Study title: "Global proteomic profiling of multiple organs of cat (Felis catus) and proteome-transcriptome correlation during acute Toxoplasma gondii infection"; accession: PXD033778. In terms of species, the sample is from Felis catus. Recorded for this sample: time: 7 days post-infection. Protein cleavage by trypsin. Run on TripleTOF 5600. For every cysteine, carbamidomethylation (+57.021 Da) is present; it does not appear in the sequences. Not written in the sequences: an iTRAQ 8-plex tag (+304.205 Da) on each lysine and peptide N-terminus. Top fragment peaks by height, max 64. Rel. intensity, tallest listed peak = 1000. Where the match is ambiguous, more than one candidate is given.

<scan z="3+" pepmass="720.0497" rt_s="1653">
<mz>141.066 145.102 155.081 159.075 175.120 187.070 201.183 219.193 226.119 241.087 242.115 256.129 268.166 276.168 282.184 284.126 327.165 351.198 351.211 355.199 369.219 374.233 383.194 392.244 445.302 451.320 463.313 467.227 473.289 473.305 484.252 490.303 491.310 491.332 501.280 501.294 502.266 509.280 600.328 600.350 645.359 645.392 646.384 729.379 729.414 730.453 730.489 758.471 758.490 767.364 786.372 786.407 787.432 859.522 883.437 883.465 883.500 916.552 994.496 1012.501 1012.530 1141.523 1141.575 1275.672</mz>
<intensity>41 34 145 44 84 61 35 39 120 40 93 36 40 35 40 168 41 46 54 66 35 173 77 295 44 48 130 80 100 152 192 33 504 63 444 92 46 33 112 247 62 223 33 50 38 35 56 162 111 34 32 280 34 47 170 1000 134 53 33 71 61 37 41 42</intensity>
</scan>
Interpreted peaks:
141.066: int. TG-18
155.081: int. PG
159.075: int. TG
175.120: y1
187.070: int. GE
226.119: int. PQ
268.166: int. PGL
276.168: y2
284.126: int. EPG
327.165: int. PQT
383.194: int. PGEV
392.244: b1
463.313: a2
473.305: b2-18
484.252: y4-17
491.310: b2
501.280: y4
600.350: y5
645.392: b4
729.379: y6
758.471: b5
786.407: y7
859.522: b6
883.465: y8
916.552: b7
994.496: y9-18
1012.501: y9
1275.672: b10
Best candidate: SVPGLTGTEEPGEVPQTR - 99%
Modifications: only the fixed ones
Elemental formula: C85[13C]7H152N25[15N]O33
Cleavages seen: 14 of 17
Species: Felis catus
Precursor neutral mass: 2157.127 Da